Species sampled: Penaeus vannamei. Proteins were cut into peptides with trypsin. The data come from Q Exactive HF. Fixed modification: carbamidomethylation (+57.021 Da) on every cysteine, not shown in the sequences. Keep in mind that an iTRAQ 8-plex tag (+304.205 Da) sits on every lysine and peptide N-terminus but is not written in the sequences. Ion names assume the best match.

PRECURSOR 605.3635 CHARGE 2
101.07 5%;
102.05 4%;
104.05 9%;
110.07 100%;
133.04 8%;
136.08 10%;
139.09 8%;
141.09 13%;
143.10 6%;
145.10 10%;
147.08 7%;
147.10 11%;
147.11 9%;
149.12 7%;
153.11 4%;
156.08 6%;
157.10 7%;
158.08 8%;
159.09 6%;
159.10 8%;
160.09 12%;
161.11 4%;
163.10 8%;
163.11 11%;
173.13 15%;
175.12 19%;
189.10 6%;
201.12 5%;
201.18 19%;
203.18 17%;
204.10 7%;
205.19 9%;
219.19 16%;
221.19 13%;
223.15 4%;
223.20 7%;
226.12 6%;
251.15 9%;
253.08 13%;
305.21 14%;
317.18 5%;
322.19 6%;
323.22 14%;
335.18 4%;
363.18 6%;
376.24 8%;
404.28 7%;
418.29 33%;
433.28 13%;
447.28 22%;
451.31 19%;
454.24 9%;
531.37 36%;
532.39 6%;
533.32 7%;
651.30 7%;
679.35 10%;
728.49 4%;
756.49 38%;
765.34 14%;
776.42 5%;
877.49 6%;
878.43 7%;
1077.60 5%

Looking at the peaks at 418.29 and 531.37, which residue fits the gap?
For a gap of 113.08, the match is leucine or isoleucine (L/I), with residue mass 113.08.

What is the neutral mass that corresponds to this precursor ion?
Neutral mass = 2 × (m/z − 1.00728) = 1208.712 Da.

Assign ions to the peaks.
147.08 (y1 +Q) | 204.10 (y2 +G) | 317.18 (y3 +L) | 454.24 (y4 +H) | 679.35 (y6 +PQ) | 418.29 (b1 +L) | 531.37 (b2 +L) | 756.49 (b4 +PQ) | 447.28 (b5^2 +H) | 728.49 (a4) | 363.18 (internal PQH) | 101.07 (immonium Q) | 110.07 (immonium H)

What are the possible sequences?
LLPQHLGQ
ID confidence: 98%

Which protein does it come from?
Putative arylsulfatase B (C7M84_019351, A0A3R7LZ14), residues 107 to 114; the same sequence is also encoded elsewhere (other genes: 1).

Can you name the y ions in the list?
y1, y2, y3, y4 and y6.